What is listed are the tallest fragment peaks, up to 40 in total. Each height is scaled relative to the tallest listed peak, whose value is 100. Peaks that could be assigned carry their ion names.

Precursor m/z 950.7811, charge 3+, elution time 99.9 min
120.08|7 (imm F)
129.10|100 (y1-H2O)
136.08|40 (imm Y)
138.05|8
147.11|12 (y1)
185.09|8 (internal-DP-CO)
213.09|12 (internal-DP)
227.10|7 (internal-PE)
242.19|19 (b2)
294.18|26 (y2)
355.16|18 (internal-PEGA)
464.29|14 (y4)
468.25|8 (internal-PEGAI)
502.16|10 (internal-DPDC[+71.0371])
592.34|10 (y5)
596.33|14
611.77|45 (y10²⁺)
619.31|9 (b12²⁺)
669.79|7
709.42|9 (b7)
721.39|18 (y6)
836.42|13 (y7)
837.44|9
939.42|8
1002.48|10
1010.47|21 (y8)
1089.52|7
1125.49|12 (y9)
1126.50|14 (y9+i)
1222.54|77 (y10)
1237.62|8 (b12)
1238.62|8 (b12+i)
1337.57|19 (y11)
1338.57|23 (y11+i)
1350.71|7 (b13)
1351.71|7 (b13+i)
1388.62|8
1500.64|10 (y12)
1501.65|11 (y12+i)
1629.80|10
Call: IKPEGAIQNNDGLYDPDC[+71.0371]DEQGLFK
Est. probability: 0.75
Could also be: -

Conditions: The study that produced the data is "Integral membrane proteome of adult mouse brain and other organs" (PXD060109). organism=Mus musculus. Conditions of this sample: genotype: wild type; material: intestine; extract: integral membrane fraction (carbonate-extracted); time: adult. Protease: trypsin.